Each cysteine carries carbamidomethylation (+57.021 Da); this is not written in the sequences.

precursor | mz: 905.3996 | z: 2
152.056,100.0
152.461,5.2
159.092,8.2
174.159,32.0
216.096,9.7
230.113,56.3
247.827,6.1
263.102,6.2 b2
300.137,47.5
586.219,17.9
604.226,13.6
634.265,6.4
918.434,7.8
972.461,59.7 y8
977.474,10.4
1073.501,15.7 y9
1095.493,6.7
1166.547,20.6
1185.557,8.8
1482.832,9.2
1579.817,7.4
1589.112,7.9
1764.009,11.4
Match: FDSNCITPGTYFMTR 60% or something unlisted 40%
Precursor neutral mass: 1808.785 Da

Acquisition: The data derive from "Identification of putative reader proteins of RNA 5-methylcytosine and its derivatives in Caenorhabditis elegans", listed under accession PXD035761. Species: Caenorhabditis elegans. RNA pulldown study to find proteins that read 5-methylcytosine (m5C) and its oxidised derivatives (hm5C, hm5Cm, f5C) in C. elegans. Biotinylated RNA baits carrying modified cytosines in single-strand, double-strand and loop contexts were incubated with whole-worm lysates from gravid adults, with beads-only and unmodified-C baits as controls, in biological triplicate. Conditions of this sample: material: whole worm lysate, RNA bait pulldown; time: gravid adult; medium: NGM plates with E. coli HB101. Proteolysis: trypsin. Spectra from Q Exactive. These are deconvoluted peaks, so an ion of higher charge, the precursor included, can appear at its 1+ m/z.